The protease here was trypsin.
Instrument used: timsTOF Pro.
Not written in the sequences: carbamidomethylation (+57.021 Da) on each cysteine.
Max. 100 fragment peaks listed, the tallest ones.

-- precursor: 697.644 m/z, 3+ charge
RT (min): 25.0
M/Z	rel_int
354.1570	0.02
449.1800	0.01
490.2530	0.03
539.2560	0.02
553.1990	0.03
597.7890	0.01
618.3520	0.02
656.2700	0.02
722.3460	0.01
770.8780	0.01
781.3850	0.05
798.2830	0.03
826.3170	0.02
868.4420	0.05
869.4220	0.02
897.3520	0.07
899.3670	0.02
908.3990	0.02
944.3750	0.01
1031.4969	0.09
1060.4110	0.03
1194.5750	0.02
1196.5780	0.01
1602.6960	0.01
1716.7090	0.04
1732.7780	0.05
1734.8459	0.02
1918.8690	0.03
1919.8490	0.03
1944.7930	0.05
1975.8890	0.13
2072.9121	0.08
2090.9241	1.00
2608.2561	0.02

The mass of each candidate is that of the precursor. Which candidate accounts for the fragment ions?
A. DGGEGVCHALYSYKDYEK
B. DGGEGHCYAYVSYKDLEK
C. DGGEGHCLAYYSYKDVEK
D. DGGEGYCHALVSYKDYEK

Choice C (DGGEGHCLAYYSYKDVEK). Compare the matched b and y ions: 5 for A, 6 for B, 17 for C and 7 for D.

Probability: 99%
Peak labels: 490.2530 y4; 618.3520 y5; 868.4420 y7; 1031.4969 y8; 1194.5750 y9; 597.7890 y9++; 1732.7780 y14; 1918.8690 y16; 1975.8890 y17; 553.1990 b6; 826.3170 b8; 897.3520 b9; 449.1800 b9++; 1060.4110 b10; 1716.7090 b15; 908.3990 b16++; 1944.7930 b17; 899.3670 b16-H2O++; 2090.9241 parent